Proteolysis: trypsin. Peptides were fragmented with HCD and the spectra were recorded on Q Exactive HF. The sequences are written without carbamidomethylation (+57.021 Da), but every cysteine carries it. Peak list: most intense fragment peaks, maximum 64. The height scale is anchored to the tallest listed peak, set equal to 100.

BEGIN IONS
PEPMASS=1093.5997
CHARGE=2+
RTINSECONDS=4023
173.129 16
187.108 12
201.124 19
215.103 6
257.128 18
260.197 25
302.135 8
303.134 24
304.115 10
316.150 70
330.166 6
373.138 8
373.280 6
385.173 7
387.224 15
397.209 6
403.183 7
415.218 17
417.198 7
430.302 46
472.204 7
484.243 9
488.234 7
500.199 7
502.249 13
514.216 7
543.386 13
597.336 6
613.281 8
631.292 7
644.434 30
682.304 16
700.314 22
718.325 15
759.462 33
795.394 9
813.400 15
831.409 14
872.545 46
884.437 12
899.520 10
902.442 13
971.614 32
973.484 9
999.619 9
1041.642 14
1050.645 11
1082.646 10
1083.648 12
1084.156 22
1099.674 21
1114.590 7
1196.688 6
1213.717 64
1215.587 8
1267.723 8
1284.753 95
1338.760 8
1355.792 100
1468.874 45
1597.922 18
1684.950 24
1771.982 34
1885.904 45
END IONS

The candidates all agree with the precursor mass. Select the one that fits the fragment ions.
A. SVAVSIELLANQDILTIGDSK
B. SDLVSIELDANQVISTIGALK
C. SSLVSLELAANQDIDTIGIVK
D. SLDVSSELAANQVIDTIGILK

Candidate D: SLDVSSELAANQVIDTIGILK. The b and y ions that match come to 1 for A, 6 for B, 1 for C and 25 for D.

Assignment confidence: 99%
Marked peaks: 173.129 [a(2)+] | 187.108 [internal VS] | 201.124 [b(2)+] | 215.103 [internal DV] | 260.197 [y(2)+] | 302.135 [internal DVS] | 304.115 [internal SSE] | 316.150 [b(3)+] | 330.166 [internal SEL] | 373.280 [y(3)+] | 387.224 [a(4)+] | 397.209 [b(4)-H2O+] | 403.183 [internal VSSE] | 415.218 [b(4)+] | 417.198 [internal SSEL] | 430.302 [y(4)+] | 484.243 [b(5)-H2O+] | 502.249 [b(5)+] | 543.386 [y(5)+] | 644.434 [y(6)+] | 700.314 [b(7)-H2O+] | 718.325 [b(7)+] | 759.462 [y(7)+] | 813.400 [b(8)-H2O+] | 831.409 [b(8)+] | 872.545 [y(8)+] | 884.437 [b(9)-H2O+] | 902.442 [b(9)+] | 971.614 [y(9)+] | 973.484 [b(10)+] | 1082.646 [y(10)-NH3+] | 1083.648 [y(10)-NH3+ isotope] | 1099.674 [y(10)+] | 1196.688 [y(11)-NH3+] | 1213.717 [y(11)+] | 1215.587 [b(12)+] | 1267.723 [y(12)-NH3+] | 1284.753 [y(12)+] | 1338.760 [y(13)-NH3+] | 1355.792 [y(13)+] | 1468.874 [y(14)+] | 1597.922 [y(15)+] | 1684.950 [y(16)+] | 1771.982 [y(17)+]